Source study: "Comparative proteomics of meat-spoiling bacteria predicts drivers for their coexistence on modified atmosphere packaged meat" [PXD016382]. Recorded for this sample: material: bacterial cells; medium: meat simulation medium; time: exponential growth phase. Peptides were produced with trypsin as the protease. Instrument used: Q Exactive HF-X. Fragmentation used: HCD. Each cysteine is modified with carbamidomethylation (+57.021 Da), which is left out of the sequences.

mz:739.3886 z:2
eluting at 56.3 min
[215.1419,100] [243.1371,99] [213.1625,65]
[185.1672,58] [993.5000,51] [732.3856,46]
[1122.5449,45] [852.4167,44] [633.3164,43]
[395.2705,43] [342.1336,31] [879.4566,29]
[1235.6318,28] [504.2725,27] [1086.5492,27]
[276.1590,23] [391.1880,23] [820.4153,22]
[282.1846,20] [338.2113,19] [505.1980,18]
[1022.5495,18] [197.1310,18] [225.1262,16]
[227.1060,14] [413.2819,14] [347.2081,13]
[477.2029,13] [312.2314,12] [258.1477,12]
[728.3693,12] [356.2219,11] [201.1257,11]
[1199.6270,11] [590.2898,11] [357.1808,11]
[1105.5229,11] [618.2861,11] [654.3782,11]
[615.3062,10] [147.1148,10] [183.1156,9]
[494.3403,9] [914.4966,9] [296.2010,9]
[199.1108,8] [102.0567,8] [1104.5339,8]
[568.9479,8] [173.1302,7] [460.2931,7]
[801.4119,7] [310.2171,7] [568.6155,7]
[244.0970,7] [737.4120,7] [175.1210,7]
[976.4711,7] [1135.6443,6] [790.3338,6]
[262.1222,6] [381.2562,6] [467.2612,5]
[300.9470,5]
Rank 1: ELLENFVELDEK, very high
Elemental formula: C66H104N14O24
Calculated monoisotopic mass: 1476.7348 Da
Cleavages seen: 10 of 11
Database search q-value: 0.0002
Protein match: Serine--tRNA ligase (serS, A0AAW9K892)
Organism: Carnobacterium maltaromaticum
Ion assignments: a1 = 102.0567, y1 = 147.1148, a2 = 215.1419, b2-H2O = 225.1262, b2 = 243.1371, internal EN = 244.0970, y2-H2O = 258.1477, internal NF = 262.1222, y2 = 276.1590, b3-H2O = 338.2113, b3 = 356.2219, internal LEN = 357.1808, y3 = 391.1880, y4 = 504.2725, y5-H2O = 615.3062, y5 = 633.3164, b6-H2O = 728.3693, y6 = 732.3856, y7 = 879.4566, y8-NH3 = 976.4711, y8 = 993.5000, y9-H2O = 1104.5339, y9-NH3 = 1105.5229, y9 = 1122.5449, y10 = 1235.6318